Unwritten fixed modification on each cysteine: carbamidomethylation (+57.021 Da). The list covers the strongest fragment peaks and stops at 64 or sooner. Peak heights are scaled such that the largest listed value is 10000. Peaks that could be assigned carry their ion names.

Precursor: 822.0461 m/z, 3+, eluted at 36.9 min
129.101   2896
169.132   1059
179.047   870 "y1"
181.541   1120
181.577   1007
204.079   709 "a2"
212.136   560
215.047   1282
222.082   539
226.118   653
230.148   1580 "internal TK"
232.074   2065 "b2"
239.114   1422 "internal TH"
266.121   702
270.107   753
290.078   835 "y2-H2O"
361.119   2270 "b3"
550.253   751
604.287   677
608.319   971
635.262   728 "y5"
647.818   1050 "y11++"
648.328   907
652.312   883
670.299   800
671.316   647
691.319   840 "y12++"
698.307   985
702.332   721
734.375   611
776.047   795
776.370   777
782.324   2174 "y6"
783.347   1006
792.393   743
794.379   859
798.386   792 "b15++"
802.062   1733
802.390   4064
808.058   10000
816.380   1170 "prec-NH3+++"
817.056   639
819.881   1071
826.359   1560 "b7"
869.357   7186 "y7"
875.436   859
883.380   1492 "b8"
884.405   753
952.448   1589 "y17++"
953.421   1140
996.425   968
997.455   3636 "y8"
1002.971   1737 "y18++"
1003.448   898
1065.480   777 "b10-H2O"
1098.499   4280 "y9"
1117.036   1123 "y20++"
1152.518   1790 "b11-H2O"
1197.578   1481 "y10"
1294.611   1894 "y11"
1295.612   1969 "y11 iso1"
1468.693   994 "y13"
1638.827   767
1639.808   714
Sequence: ACEVTHQGLSSPVTKSFNRGEC - almost certain, 99%
Modifications: only the fixed ones; Matched intensity: 51%; Bonds covered: 16 of 21; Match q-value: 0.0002; Neutral mass: 2463.116 Da; Order taken from the database: A1-C2, H6-Q7, N18-E21

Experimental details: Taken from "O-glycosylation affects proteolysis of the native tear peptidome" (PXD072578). The sample material stems from Homo sapiens. Sample details: material: tear fluid; extract: endogenous peptides (10 kDa filtrate). Digestion: none; peptides measured without protease treatment. MS instrument: Orbitrap Eclipse | fragmentation: HCD.